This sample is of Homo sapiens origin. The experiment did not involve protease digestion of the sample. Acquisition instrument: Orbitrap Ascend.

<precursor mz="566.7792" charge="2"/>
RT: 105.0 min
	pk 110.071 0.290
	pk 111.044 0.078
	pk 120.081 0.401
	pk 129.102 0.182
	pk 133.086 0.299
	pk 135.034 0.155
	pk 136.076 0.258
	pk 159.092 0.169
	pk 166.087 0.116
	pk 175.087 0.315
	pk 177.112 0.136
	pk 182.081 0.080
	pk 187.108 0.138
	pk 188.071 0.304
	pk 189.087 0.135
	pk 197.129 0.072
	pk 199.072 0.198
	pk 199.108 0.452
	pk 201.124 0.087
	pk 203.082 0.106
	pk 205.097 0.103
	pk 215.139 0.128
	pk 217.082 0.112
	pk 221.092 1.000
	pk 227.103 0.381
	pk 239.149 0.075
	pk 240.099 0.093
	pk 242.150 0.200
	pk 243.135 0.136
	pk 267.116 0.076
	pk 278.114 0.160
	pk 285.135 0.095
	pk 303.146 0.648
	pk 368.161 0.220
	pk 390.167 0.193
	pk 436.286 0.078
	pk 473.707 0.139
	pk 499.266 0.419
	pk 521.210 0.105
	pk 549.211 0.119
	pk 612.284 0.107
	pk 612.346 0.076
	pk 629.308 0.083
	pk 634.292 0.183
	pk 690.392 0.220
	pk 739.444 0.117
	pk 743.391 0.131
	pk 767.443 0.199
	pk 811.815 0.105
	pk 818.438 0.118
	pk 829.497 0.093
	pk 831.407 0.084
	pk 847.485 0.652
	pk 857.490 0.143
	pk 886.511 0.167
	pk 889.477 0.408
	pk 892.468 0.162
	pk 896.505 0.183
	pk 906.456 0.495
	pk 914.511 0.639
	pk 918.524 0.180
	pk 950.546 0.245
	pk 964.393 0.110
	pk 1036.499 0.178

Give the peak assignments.
166.087 is y1; 303.146 is y2; 499.266 is y4; 612.346 is y5; 743.391 is y6; 906.456 is y7; 227.103 is b2; 390.167 is b3; 521.210 is b4; 634.292 is b5; 285.135 is y2-18; 199.108 is a2; 110.071 is imm H; 120.081 is imm F; 136.076 is imm Y

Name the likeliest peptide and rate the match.
PEYMLPVHF
Conf.: 99%

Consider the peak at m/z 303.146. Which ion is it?
The ion y2 accounts for m/z 303.146: the last 2 residues (HF), charge 1+.